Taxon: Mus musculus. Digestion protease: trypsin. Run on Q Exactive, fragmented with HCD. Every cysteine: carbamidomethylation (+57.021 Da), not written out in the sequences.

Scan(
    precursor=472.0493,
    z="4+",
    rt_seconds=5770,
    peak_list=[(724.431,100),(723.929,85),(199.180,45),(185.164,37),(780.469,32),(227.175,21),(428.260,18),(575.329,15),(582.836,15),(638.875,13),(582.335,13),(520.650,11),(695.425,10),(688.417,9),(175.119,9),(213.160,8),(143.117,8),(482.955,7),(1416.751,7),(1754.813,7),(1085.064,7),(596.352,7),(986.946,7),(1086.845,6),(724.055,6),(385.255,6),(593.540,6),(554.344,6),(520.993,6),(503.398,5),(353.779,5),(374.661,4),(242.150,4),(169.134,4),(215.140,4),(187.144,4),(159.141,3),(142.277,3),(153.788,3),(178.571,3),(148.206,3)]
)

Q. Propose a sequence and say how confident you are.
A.
- IIVLGLLPRGEKPNPLR 0.99

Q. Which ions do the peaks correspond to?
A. 175.119 -> y1, 185.164 -> int IV-CO, 199.180 -> a2, 213.160 -> int IV, 227.175 -> b2, 242.150 -> y6 3+, 385.255 -> y3, 482.955 -> y13 3+, 520.650 -> y14 3+, 582.335 -> y10 2+, 582.836 -> y10 2+ isotope, 596.352 -> y5, 638.875 -> y11 2+, 695.425 -> y12 2+, 723.929 -> y13 2+, 724.431 -> y13 2+ isotope, 780.469 -> y14 2+

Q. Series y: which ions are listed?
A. y1, y3, y5, y6, y10, y11, y12, y13 and y14.

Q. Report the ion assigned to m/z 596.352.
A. m/z 596.352 is labelled y5, which refers to the last 5 residues (PNPLR), charge 1+.

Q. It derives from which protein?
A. Platelet-activating factor acetylhydrolase IB subunit alpha2 (Pafah1b2, Q61206), residues 134 to 150.

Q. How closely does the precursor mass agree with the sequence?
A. Taking 472.0491 as the calculated m/z, the error equals +0.4 ppm.